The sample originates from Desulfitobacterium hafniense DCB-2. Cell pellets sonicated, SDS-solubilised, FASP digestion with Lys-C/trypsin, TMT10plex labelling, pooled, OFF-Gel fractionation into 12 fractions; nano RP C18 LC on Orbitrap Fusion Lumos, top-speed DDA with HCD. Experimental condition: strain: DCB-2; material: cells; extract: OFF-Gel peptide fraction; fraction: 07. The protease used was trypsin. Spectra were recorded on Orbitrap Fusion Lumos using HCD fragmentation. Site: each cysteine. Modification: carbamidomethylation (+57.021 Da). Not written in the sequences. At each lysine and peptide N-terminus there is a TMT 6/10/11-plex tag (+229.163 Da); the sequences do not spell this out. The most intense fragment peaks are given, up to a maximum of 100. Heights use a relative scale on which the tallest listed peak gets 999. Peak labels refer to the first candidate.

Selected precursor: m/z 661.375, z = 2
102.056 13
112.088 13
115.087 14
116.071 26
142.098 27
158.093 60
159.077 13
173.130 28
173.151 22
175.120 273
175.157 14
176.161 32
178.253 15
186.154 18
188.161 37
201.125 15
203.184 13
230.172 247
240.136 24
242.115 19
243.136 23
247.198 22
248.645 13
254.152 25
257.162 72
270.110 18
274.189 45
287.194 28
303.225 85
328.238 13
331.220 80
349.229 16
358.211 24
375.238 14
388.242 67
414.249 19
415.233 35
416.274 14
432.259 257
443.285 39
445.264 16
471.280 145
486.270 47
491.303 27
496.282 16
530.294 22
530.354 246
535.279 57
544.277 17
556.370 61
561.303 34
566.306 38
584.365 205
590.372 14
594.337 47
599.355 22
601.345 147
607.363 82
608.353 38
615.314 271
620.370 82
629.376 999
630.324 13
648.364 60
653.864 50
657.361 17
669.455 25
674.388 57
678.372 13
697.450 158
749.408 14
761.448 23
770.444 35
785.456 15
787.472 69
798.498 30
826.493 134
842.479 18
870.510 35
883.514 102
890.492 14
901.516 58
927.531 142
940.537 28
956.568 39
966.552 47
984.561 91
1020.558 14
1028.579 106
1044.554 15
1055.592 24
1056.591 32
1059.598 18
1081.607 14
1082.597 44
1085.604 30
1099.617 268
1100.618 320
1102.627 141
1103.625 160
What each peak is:
175.12	y1 +R
274.19	y2 +V
375.24	y3 +T
432.26	y4 +G
561.30	y5 +E
674.39	y6 +L
787.47	y7 +I
331.22	b1 +T
388.24	b2 +G
535.28	b3 +M[Oxidation]
648.36	b4 +I
761.45	b5 +L
890.49	b6 +E
158.09	y1-NH3
257.16	y2-NH3
358.21	y3-NH3
414.25	y4-H2O
415.23	y4-NH3
544.28	y5-NH3
657.36	y6-NH3
770.44	y7-NH3
870.51	y8-CH4SO
927.53	y9-CH4SO
471.28	b3-CH4SO
584.37	b4-CH4SO
697.45	b5-CH4SO
826.49	b6-CH4SO
883.51	b7-CH4SO
984.56	b8-CH4SO
303.23	a1
620.37	a4
629.38	p-CH4SO++
102.06	E immonium
112.09	R-NH3 immonium
230.17	whole tag
Proposed sequence: TGM[Oxidation]ILEGTVR
Assignment confidence: 99%
Intensity explained: 55%
From protein: RNA binding S1 domain protein (Dhaf_1388, B8G2C6)
Observed mass: 1320.735 Da